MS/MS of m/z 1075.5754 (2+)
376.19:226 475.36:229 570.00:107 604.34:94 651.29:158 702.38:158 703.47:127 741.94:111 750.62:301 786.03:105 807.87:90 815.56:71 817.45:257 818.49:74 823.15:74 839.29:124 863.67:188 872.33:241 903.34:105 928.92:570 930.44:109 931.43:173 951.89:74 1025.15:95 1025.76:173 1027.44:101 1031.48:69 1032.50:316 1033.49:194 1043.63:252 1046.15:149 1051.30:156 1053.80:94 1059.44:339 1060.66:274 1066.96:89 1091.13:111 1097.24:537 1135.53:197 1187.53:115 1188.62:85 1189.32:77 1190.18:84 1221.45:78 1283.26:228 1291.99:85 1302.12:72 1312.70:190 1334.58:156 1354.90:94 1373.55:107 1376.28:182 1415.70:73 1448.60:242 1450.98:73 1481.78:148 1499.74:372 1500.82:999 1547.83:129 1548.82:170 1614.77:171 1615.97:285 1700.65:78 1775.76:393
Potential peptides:
#1 FFLQDPQSQELDVQVK[TMT6plex] | 0.99
Modifications: a TMT 6/10/11-plex tag on K16; Elemental formula: C95[13C]4H153N22[15N]O30; Precursor mass error: +4.8 ppm; Protein match: Extended synaptotagmin-1 (ESYT1, Q9BSJ8); Location: 531-546; Measured neutral mass: 2149.136 Da; Stretches of unproven order: L3-Q4, P6-S8, V13-Q14
Explained peaks: y1 at 376.19; y2 at 475.36; y4 at 702.38; y5 at 817.45; y6 at 930.44; y7 at 1059.44; y8 at 1187.53; y11 at 1499.74; y11(2+) at 750.62; y12 at 1614.77; y12(2+) at 807.87; y14(2+) at 928.92; b5 at 651.29; b12 at 1448.60; y11-H2O at 1481.78; y5 isotope at 818.49; y8 isotope at 1188.62

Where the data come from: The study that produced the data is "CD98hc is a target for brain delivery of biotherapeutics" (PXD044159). Organism(s): Homo sapiens. Digested with trypsin. For these measurements the instrument was Orbitrap Fusion and fragmentation was done by CID. Fragment masses are of low resolution, good to about 0.5 m/z.